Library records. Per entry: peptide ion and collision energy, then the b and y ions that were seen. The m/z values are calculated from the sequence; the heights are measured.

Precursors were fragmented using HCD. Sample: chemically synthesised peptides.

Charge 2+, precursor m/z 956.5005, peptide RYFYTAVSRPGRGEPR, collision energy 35
• 1511.787 → 3 = b13
• 1298.664 → 3 = b11
• 1144.590 → 4 = b9
• 988.489 → 3 = b8
• 924.512 → 3 = y8
• 901.457 → 2 = b7
• 878.450 → 100 = y15(2+)
• 869.445 → 21 = b15(2+)
• 820.918 → 25 = b14(2+)
• 802.388 → 2 = b6
• 768.411 → 12 = y7
• 756.397 → 10 = b13(2+)
• 731.351 → 2 = b5
• 727.886 → 7 = b12(2+)
• 630.303 → 3 = b4
• 614.337 → 3 = y5
• 458.236 → 14 = y4
• 401.214 → 5 = y3
• 320.172 → 2 = b2
• 272.172 → 68 = y2
• 175.119 → 10 = y1

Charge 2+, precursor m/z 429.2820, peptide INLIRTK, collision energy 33
• 744.473 → 100 = y6
• 630.430 → 74 = y5
• 517.346 → 42 = y4
• 404.262 → 15 = y3
• 372.740 → 8 = y6(2+)
• 341.218 → 5 = b3
• 315.719 → 4 = y5(2+)
• 248.160 → 3 = y2
• 228.134 → 35 = b2
• 147.113 → 7 = y1

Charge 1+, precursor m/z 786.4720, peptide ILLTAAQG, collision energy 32
• 711.440 → 5 = b7
• 583.381 → 14 = b6
• 512.344 → 20 = b5
• 447.220 → 13 = y5
• 441.307 → 22 = b4
• 346.172 → 6 = y4
• 340.259 → 24 = b3
• 275.135 → 17 = y3
• 227.175 → 100 = b2
• 204.098 → 41 = y2

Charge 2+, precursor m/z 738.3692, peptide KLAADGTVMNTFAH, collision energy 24
• 1347.636 → 6 = y13
• 1320.662 → 32 = b13
• 1249.625 → 12 = b12
• 1234.552 → 27 = y12
• 1163.515 → 17 = y11
• 1102.556 → 8 = b11
• 1092.478 → 16 = y10
• 1001.508 → 6 = b10
• 977.451 → 28 = y9
• 920.429 → 6 = y8
• 887.466 → 7 = b9
• 819.382 → 8 = y7
• 756.425 → 11 = b8
• 720.313 → 21 = y6
• 674.322 → 6 = y13(2+)
• 660.834 → 4 = b13(2+)
• 657.357 → 7 = b7
• 589.273 → 11 = y5
• 556.309 → 4 = b6
• 551.782 → 6 = b11(2+)
• 499.287 → 28 = b5
• 475.230 → 8 = y4
• 384.261 → 9 = b4
• 374.182 → 10 = y3
• 313.223 → 10 = b3
• 242.186 → 10 = b2
• 227.114 → 34 = y2
• 156.077 → 100 = y1

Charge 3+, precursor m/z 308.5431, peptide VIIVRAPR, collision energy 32
• 598.378 → 6 = y5
• 412.777 → 77 = y7(2+)
• 356.235 → 100 = y6(2+)
• 343.209 → 25 = y3
• 299.693 → 19 = y5(2+)
• 272.172 → 17 = y2
• 250.159 → 4 = y4(2+)
• 213.160 → 8 = b2
• 175.119 → 51 = y1

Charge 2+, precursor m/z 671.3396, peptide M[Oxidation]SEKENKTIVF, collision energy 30
• 1077.525 → 27 = b9
• 978.562 → 9 = y8
• 964.440 → 18 = b8
• 863.393 → 30 = b7
• 850.467 → 7 = y7
• 735.298 → 18 = b6
• 621.255 → 12 = b5
• 597.822 → 12 = y10(2+)
• 588.800 → 100 = b10(2+)
• 539.266 → 89 = b9(2+)
• 492.212 → 6 = b4
• 482.724 → 65 = b8(2+)
• 432.200 → 12 = b7(2+)
• 364.117 → 23 = b3
• 265.155 → 83 = y2
• 235.075 → 34 = b2
• 166.086 → 29 = y1

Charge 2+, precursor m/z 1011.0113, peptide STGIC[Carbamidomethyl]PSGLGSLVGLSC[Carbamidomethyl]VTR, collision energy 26
• 1662.830 → 22 = y16
• 1502.800 → 100 = y15
• 1405.747 → 9 = y14
• 1318.715 → 17 = y13
• 1229.620 → 3 = b13
• 1148.609 → 51 = y11
• 1091.588 → 10 = y10
• 1004.556 → 13 = y9
• 916.971 → 3 = y18(2+)
• 891.472 → 20 = y8
• 873.413 → 12 = b9
• 831.919 → 60 = y16(2+)
• 792.403 → 44 = y7
• 751.903 → 32 = y15(2+)
• 735.382 → 4 = y6
• 622.298 → 19 = y5
• 535.266 → 3 = y4
• 519.223 → 13 = b5
• 359.193 → 15 = b4
• 246.108 → 4 = b3
• 189.087 → 3 = b2
• 175.119 → 4 = y1

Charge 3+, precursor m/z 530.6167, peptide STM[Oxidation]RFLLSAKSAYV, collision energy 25
• 1023.529 → 16 = b9
• 952.492 → 6 = b8
• 951.551 → 2 = y9
• 865.460 → 29 = b7
• 838.467 → 39 = y8
• 752.376 → 72 = b6
• 751.905 → 4 = y13(2+)
• 736.882 → 37 = b13(2+)
• 725.383 → 100 = y7
• 701.382 → 27 = y12(2+)
• 655.350 → 36 = b12(2+)
• 638.351 → 26 = y6
• 627.864 → 4 = y11(2+)
• 619.832 → 6 = b11(2+)
• 576.316 → 2 = b10(2+)
• 567.314 → 13 = y5
• 492.223 → 6 = b4
• 476.750 → 7 = b8(2+)
• 439.219 → 2 = y4
• 433.234 → 23 = b7(2+)
• 419.737 → 20 = y8(2+)
• 376.692 → 36 = b6(2+)
• 363.195 → 31 = y7(2+)
• 320.150 → 15 = b5(2+)
• 281.150 → 14 = y2
• 189.087 → 10 = b2
• 118.086 → 52 = y1

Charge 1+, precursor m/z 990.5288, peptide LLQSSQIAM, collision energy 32
• 770.441 → 22 = b7
• 657.357 → 60 = b6
• 529.298 → 41 = b5
• 442.266 → 50 = b4
• 355.234 → 100 = b3
• 227.175 → 57 = b2
• 221.095 → 9 = y2